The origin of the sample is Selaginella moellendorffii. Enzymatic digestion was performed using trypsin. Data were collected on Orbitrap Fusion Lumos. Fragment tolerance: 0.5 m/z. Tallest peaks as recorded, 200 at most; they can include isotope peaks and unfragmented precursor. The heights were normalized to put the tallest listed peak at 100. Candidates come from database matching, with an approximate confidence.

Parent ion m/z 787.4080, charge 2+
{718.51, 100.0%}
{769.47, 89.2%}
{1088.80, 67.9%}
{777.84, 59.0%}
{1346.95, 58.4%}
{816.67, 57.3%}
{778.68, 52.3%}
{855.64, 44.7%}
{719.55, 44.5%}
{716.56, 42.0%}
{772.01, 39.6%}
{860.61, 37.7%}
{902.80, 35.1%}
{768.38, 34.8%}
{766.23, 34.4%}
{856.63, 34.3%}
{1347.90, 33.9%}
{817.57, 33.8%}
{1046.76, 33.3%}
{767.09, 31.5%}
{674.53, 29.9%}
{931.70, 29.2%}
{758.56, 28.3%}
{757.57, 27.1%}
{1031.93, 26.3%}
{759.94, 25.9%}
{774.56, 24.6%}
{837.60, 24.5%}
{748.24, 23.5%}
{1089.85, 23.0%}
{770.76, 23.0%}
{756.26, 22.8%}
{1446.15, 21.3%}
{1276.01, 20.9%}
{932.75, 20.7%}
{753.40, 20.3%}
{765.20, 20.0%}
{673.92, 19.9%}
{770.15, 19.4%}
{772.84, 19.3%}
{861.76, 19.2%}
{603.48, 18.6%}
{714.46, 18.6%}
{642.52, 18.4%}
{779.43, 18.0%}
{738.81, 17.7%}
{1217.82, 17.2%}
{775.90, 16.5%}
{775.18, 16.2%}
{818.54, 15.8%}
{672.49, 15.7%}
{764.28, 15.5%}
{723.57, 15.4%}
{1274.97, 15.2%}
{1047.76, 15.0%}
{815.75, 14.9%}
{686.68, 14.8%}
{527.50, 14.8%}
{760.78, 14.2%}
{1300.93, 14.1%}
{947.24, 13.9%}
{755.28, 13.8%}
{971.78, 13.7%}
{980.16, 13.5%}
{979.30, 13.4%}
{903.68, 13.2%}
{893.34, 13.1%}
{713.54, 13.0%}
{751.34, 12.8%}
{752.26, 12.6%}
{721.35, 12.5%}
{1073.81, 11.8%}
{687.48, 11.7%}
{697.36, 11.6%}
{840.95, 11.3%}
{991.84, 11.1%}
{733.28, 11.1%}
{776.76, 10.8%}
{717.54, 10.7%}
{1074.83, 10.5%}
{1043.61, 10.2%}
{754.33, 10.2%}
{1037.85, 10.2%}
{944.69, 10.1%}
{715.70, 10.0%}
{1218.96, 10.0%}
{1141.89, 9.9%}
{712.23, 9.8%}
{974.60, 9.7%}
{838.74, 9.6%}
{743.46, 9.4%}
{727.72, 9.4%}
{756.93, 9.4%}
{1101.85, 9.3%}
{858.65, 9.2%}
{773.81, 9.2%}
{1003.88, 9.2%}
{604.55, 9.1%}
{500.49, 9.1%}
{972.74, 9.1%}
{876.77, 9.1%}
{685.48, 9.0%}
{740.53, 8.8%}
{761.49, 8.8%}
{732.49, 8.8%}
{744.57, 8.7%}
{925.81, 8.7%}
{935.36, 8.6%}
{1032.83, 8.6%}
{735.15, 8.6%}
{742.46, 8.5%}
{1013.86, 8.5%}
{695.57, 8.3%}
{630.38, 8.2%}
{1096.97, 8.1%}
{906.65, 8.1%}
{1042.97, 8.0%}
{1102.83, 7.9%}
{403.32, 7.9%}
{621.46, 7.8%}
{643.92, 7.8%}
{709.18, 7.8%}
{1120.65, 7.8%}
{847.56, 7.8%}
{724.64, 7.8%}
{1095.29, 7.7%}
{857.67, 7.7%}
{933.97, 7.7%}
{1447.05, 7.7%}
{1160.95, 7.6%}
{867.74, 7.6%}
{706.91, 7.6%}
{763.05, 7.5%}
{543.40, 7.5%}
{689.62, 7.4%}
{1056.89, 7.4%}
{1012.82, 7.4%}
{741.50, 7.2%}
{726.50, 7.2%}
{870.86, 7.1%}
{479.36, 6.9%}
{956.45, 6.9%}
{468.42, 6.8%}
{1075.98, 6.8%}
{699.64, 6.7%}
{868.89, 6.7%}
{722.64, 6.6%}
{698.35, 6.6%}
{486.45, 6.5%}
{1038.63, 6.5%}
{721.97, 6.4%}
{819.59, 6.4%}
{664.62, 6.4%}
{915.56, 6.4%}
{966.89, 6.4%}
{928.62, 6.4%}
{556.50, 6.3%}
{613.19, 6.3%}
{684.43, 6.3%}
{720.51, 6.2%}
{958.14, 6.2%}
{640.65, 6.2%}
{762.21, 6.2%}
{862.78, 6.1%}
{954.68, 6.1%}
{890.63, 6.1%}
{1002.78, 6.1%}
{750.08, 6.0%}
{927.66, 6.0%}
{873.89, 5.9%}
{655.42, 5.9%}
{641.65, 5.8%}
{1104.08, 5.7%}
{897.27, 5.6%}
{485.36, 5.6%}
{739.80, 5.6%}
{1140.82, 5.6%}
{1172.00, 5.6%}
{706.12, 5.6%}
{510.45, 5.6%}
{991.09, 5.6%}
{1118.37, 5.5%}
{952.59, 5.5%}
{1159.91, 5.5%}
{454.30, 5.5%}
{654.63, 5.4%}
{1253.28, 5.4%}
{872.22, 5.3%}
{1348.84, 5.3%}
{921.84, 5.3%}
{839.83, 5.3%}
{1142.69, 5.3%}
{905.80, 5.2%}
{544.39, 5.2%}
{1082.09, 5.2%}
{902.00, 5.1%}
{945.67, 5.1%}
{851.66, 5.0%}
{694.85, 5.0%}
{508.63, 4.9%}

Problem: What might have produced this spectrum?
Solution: KVEEGESVLAEEVR (high, 99%)

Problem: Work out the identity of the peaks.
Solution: b4-H2O at 468.42, b4 at 486.45, b5 at 543.40, y5 at 603.48, y5 13C at 604.55, b6-H2O at 654.63, b6 at 672.49, y6-NH3 at 699.64, y6 at 716.56, y6 13C at 717.54, y7 at 815.75, b8 at 858.65, y8 at 902.80, y8 13C at 903.68, b9-NH3 at 954.68, b9 at 971.78, b9 13C at 972.74, y9 at 1031.93, y9 13C at 1032.83, y10 at 1088.80, y10 13C at 1089.85, y11 at 1217.82, y11 13C at 1218.96, b12 at 1300.93, y12 at 1346.95, y12 13C at 1347.90, y13 at 1446.15, y13 13C at 1447.05

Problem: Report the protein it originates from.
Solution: VDE lipocalin domain-containing protein (SELMODRAFT_121553, D8SNX7), residues 255 to 268; it is shared, with other genes numbering 1.